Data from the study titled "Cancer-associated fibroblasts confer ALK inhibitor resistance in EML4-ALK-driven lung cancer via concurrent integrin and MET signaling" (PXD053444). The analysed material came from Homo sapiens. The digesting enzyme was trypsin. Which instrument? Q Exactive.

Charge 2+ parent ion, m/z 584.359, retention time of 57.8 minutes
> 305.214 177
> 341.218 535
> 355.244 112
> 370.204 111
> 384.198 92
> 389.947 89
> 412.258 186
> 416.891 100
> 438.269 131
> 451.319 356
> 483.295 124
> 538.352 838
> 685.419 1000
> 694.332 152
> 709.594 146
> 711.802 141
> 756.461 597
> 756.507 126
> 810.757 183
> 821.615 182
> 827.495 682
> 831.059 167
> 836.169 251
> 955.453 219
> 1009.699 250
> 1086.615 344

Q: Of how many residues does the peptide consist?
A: Residue count: 8.

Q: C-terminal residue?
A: It is lysine (K).

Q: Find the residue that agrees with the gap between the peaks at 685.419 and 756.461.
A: The distance between the peaks is 71.042, which fits the residue mass of alanine (A), 71.037.

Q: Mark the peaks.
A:
y(1)+ +K(tmtpro): 451.319
y(2)+ +S: 538.352
y(3)+ +F: 685.419
y(4)+ +A: 756.461
y(5)+ +A: 827.495
b(3)+ +NLL: 341.218
b(4)+ +A: 412.258
b(5)+ +A: 483.295
tag ion: 305.214

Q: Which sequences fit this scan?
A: NLLAAFSK(tmtpro)
Probability correct: 99%